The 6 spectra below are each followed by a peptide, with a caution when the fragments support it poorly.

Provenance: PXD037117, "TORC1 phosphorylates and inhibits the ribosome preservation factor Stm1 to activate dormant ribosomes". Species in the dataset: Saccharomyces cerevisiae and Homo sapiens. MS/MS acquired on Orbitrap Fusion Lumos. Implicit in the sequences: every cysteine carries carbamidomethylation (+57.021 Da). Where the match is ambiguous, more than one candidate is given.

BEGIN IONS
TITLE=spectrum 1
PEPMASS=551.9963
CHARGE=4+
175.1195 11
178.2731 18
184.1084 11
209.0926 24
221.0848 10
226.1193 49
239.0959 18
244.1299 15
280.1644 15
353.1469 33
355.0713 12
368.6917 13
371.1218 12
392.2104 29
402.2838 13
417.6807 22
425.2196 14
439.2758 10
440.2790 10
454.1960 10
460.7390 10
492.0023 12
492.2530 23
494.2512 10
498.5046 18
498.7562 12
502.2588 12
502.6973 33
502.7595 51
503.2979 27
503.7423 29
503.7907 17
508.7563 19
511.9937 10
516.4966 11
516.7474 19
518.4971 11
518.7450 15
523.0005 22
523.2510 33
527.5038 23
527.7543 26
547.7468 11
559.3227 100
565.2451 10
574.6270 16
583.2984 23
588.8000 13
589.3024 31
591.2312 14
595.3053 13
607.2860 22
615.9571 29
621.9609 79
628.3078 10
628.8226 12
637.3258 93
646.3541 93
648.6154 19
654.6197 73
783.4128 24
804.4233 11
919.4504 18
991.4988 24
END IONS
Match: DKPRS(ph)TS(ph)PAGQHHSPISSR 70%; alternatively DKPRST(ph)S(ph)PAGQHHSPISSR 20%; alternatively DKPRS(ph)T(ph)SPAGQHHSPISSR 5%
Same sequence; the site is what is uncertain.
Peak labels under the best match: 559.3227 is y5, 637.3258 is y12(2+), 646.3541 is y6, 654.6197 is y17(3+), 226.1193 is b2-H2O, 392.2104 is y7(2+), 527.7543 is parent-H3PO4(4+) isotope, 783.4128 is y7, 527.5038 is parent-H3PO4(4+), 417.6807 is b7-H3PO4(2+), 648.6154 is b17(3+), 244.1299 is b2, 280.1644 is y5(2+), 425.2196 is y12(3+), 588.8000 is y11(2+), 175.1195 is y1, 460.7390 is y8(2+)

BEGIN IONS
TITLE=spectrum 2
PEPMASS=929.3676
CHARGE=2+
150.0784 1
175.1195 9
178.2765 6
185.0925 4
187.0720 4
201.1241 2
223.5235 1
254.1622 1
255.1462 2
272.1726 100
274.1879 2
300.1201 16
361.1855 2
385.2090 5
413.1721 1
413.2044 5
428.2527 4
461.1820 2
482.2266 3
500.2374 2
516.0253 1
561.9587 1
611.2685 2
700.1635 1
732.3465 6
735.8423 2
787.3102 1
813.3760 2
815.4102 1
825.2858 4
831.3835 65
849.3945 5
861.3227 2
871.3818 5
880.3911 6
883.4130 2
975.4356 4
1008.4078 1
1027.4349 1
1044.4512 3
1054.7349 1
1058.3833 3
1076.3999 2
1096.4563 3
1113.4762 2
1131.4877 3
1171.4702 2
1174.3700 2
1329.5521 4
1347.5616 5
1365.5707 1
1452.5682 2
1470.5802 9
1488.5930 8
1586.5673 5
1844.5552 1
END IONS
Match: (ac)-AADISESS(ph)GADCKGDPR 60%; alternatively (ac)-AADISES(ph)SGADCKGDPR 35%
Same sequence; the site is what is uncertain.
Peak labels under the best match: 272.1726 is y2, 300.1201 is b3, 175.1195 is y1, 1488.5930 is b15-H3PO4, 880.3911 is parent-H3PO4(2+), 732.3465 is y6, 413.2044 is b4, 1586.5673 is b15, 1347.5616 is y13-H3PO4, 385.2090 is a4, 187.0720 is int. AD, 185.0925 is b2, 975.4356 is y9, 1131.4877 is y11-H3PO4, 482.2266 is b5-H2O, 1044.4512 is y10-H3PO4, 255.1462 is y2-NH3, 611.2685 is b6-H2O, 500.2374 is b5, 461.1820 is int. DCKG, 201.1241 is int. IS, 254.1622 is y2-H2O

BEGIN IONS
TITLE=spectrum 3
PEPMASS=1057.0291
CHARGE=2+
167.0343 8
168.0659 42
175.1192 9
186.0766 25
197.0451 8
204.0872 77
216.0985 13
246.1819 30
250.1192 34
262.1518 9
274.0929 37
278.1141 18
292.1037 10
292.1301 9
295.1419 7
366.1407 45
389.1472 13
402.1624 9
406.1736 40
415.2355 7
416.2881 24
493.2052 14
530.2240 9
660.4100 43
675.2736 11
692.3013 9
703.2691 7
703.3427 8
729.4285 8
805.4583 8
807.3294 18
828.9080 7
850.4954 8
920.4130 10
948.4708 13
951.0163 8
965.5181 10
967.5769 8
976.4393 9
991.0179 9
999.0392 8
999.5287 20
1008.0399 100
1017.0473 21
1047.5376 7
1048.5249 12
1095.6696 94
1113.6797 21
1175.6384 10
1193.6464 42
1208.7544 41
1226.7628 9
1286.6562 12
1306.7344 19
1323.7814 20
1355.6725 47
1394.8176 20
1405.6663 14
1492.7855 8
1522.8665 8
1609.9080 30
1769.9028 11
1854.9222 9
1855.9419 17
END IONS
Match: NYQSQADIPIRS(ph)PFGIVK 99%
Bonds covered: 11 of 17
Peak labels: 1008.0399 is parent-H3PO4(2+), 1095.6696 is y10-H3PO4, 1355.6725 is b12-H3PO4, 660.4100 is y6, 1193.6464 is y10, 1208.7544 is y11-H3PO4, 406.1736 is b3, 250.1192 is a2, 246.1819 is y2, 1609.9080 is y15-H3PO4, 416.2881 is y4, 1394.8176 is y13-H3PO4, 1323.7814 is y12-H3PO4, 1306.7344 is y11, 807.3294 is b7, 278.1141 is b2, 493.2052 is b4, 216.0985 is int. QS, 389.1472 is b3-NH3, 1286.6562 is b11, 1048.5249 is parent-NH3(2+), 675.2736 is b6-NH3, 1769.9028 is b16-H3PO4, 1175.6384 is y10-H2O, 920.4130 is b8, 692.3013 is b6, 292.1301 is int. YQ, 402.1624 is int. SQAD, 1522.8665 is y14-H3PO4, 1492.7855 is y13, 729.4285 is y7-H3PO4, 805.4583 is y15-H3PO4(2+), 951.0163 is y17-H3PO4(2+), 828.9080 is b15-H3PO4(2+), 415.2355 is int. PFGI

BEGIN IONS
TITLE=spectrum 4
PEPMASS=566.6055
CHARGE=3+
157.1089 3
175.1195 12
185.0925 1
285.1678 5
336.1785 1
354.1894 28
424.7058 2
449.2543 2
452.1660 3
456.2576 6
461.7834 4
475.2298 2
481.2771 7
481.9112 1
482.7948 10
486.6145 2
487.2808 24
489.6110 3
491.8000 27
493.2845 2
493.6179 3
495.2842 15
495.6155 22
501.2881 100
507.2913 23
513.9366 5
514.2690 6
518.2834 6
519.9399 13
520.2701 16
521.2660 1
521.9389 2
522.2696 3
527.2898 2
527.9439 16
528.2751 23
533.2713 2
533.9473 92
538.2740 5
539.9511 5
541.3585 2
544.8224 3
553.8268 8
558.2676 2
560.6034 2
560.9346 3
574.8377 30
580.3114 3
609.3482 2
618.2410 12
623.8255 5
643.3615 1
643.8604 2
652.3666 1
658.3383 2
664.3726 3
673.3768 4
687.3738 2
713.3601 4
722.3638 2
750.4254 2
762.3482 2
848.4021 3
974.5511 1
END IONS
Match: RQS(ph)PS(ph)PSTRPIRR 50%; alternatively RQS(ph)PSPS(ph)TRPIRR 40%; alternatively RQS(ph)PSPST(ph)RPIRR 10%
Same sequence; the site is what is uncertain.
Peak labels under the best match: 533.9473 is parent-H3PO4(3+), 574.8377 is y10-H3PO4(2+), 354.1894 is b3-H3PO4, 491.8000 is y8(2+), 175.1195 is y1, 618.2410 is b5-H3PO4, 482.7948 is y8-H2O(2+), 285.1678 is b2, 623.8255 is y10(2+), 713.3601 is b12-H3PO4(2+), 157.1089 is y1-H2O, 560.9346 is parent-NH3(3+), 452.1660 is b3, 722.3638 is y12-H3PO4(2+), 560.6034 is parent-H2O(3+), 541.3585 is y4, 658.3383 is y11-H3PO4(2+), 762.3482 is b12(2+)

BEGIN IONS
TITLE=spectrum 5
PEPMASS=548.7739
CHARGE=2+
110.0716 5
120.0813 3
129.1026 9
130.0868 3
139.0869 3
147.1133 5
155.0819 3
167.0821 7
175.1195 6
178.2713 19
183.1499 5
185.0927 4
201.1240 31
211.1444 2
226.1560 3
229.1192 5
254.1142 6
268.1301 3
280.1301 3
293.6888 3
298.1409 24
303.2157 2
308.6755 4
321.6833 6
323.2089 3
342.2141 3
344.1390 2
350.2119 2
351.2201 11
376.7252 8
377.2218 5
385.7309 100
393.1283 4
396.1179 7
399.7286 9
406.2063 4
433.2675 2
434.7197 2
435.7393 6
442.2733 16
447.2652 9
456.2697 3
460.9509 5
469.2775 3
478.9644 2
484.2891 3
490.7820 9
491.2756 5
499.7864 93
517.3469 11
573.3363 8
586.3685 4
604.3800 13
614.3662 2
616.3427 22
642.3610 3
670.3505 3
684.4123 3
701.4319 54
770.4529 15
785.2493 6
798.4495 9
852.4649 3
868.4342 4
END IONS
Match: DLLKQS(ph)GQK 99%
Bonds covered: 2 of 8
Peak labels: 385.7309 is y7-H3PO4(2+), 499.7864 is parent-H3PO4(2+), 201.1240 is a2, 442.2733 is y8-H3PO4(2+), 770.4529 is y7-H3PO4, 129.1026 is y1-H2O, 147.1133 is y1, 229.1192 is b2, 868.4342 is y7, 130.0868 is y1-NH3, 852.4649 is b8-H3PO4, 434.7197 is y7(2+)

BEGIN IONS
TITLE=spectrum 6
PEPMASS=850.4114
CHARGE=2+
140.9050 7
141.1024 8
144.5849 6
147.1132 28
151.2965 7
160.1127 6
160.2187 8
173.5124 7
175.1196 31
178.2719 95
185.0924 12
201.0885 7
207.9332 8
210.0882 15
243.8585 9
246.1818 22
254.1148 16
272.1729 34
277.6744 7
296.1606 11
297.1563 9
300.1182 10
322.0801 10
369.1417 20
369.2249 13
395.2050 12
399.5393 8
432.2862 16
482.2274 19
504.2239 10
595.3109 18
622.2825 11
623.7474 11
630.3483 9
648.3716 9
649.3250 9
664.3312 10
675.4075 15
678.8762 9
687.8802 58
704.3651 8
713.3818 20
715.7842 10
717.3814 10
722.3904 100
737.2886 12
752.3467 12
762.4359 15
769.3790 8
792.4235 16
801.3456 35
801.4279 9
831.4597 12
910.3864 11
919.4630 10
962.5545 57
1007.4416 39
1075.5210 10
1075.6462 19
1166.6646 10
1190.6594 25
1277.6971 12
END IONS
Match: ASS(ph)PSDIISSKDSVVK 90%; alternatively AS(ph)SPSDIISSKDSVVK 5%
Same sequence; the site is what is uncertain.
Bonds covered: 10 of 15
Peak labels under the best match: 722.3904 is y14-H3PO4(2+), 687.8802 is y13(2+), 962.5545 is y9, 147.1132 is y1, 1190.6594 is y11, 246.1818 is y2, 1075.6462 is y10, 432.2862 is y4, 675.4075 is y6, 762.4359 is y7, 1277.6971 is y12, 185.0924 is int. PS, 831.4597 is y8-H2O, 300.1182 is int. PSD, 630.3483 is y12-H2O(2+), 801.4279 is parent-H3PO4(2+), 678.8762 is y13-H2O(2+)